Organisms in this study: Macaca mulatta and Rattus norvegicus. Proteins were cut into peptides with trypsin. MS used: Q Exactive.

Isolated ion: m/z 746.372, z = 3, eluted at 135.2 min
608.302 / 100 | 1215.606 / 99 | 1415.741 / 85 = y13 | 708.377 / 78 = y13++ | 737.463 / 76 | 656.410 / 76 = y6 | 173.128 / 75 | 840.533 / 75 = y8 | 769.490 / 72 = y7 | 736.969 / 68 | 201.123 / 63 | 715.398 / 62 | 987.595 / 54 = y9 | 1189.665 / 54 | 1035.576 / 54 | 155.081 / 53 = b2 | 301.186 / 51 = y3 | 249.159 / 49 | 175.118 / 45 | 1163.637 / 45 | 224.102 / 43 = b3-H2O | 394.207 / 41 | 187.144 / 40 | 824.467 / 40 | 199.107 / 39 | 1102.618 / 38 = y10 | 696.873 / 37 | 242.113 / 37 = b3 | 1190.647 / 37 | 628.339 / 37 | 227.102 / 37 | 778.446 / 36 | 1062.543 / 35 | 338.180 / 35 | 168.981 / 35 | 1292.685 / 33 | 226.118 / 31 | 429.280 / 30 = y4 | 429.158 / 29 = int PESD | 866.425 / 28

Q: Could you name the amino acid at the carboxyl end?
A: Lysine, K.

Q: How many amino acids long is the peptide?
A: The peptide has 21 residues.

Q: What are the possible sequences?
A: GPSFNMTSPESDFAINLKGPK - 90%

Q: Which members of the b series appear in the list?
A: b2 and b3.

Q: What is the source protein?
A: AHNAK nucleoprotein (AHNAK, A0A5F7ZZ82, Macaca mulatta), residues 5567 to 5587.

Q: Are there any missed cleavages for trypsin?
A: 1 found, after K18.

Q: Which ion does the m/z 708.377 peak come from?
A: m/z: 708.377 | Ion: y13++ | Description: the last 13 residues (PESDFAINLKGPK), charge 2+